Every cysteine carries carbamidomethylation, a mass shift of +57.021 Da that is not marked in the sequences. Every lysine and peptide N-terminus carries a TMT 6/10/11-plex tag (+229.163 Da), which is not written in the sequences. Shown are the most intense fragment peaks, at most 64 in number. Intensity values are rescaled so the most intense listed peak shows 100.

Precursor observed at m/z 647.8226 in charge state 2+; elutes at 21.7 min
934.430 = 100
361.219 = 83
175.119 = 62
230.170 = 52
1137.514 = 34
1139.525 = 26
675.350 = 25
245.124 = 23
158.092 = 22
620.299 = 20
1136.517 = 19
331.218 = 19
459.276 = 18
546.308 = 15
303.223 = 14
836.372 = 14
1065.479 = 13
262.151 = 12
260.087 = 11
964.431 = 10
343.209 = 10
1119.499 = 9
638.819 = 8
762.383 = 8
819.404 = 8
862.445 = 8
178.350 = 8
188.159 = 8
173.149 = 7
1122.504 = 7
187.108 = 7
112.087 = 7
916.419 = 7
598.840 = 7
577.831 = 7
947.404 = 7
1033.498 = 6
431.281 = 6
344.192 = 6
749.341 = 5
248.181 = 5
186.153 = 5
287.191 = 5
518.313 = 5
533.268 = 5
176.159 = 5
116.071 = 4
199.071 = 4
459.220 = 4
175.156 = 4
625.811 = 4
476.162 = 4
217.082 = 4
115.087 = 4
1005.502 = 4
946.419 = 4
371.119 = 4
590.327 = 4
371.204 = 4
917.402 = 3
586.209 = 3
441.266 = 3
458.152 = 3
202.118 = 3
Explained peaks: imm. R-NH3 112.087, y1-NH3 158.092, y1 175.119, int(VS) 187.108, int(SE-H2O) 199.071, int(SE) 217.082, intact tag 230.170, y2-NH3 245.124, int(SGD) 260.087, y2 262.151, a1 303.223, b1 331.218, y3-H2O 343.209, y3-NH3 344.192, y3 361.219, a2 431.281, b2-H2O 441.266, y4-NH3 459.220, b2 459.276, a3 518.313, y5 533.268, b3 546.308, y6 620.299, p-H2O^2+ 638.819, b4 675.350, y7 749.341, b5 762.383, b6 819.404, y8 836.372, b7-H2O 916.419, b7-NH3 917.402, b7 934.430, y9-H2O 946.419, y9-NH3 947.404, y9 964.431, a8 1005.502, b8 1033.498
Best match: TQSESGDVSR
Estimated confidence: very strong, 99%
Molecular formula: C48[13C]4H88N15[15N]O22 | Precursor mass error: -4.4 ppm | Share of listed intensity explained: 74% | Organism: Homo sapiens | Measured neutral mass: 1293.631 Da

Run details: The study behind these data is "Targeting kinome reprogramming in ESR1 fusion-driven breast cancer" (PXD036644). The study covers Homo sapiens and Mus musculus. Experimental condition: material: patient-derived xenograft tumor; clinical group: ER-positive breast cancer; fraction: 05. Digested with trypsin. The peptide ions were fragmented by HCD; the mass spectrometer was LTQ Orbitrap.